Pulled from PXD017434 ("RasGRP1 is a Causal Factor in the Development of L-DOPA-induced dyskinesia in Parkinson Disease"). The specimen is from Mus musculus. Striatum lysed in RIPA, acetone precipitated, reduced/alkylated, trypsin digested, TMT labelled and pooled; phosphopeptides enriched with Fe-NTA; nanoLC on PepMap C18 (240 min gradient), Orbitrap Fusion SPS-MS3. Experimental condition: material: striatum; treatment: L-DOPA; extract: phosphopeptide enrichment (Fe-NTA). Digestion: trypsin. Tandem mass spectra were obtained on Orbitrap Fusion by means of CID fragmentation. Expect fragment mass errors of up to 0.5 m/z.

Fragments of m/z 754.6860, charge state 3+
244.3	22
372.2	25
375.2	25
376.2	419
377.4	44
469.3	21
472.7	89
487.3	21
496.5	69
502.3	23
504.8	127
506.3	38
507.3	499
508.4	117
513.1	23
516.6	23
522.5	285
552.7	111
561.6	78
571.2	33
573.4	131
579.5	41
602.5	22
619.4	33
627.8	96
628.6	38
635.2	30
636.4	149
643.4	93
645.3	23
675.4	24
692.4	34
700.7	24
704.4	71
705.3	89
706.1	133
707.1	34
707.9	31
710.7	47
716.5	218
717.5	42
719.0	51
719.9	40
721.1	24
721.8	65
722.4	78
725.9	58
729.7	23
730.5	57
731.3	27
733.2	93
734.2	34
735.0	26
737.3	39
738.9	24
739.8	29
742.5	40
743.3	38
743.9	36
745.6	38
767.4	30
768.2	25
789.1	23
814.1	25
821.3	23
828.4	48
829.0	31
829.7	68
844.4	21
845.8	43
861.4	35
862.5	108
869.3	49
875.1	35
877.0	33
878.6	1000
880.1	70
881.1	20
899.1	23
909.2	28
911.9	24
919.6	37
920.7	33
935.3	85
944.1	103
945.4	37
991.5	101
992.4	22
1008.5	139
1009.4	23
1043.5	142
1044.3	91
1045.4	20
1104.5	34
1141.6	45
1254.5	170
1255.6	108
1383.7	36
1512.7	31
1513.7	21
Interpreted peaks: 878.6 [b13++]; 507.3 [y2]; 376.2 [y1]; 522.5 [b8-H3PO4++]; 1254.5 [b9]; 636.4 [y3]; 1043.5 [b8-H3PO4]; 1008.5 [y6]; 573.4 [b3]; 504.8 [y6++]; 508.4 [y2 isotope]; 1255.6 [b9 isotope]; 862.5 [y5-NH3]; 944.1 [b14++]; 991.5 [y6-NH3]; 627.8 [b9++]; 643.4 [b10-H3PO4++]; 1044.3 [b8-H3PO4 isotope]; 472.7 [b7-H3PO4++]; 704.4 [b4]; 1141.6 [b8]; 1383.7 [b10]; 571.2 [b8++]; 1512.7 [b11]; 1009.4 [y6 isotope]; 645.3 [y9-H3PO4++]; 992.4 [y6-NH3 isotope]; 1513.7 [b11 isotope]
Best candidate: [+229.1629]-DVEMGNS[+79.9663]VIEENEMK[+229.1629] (prob. 99%)
Mods: a TMT 6/10/11-plex tag on the N-terminus, phosphorylation on S7 and a TMT 6/10/11-plex tag on K15
Calculated mass: 2261.0362 Da
Explained intensity: 58%
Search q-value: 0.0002
Protein: Excitatory amino acid transporter 1 (Slc1a3, P56564)
Position in protein: 506-520
Taxon: Mus musculus
Residues whose order the peaks leave open: D1-E3, G5-V8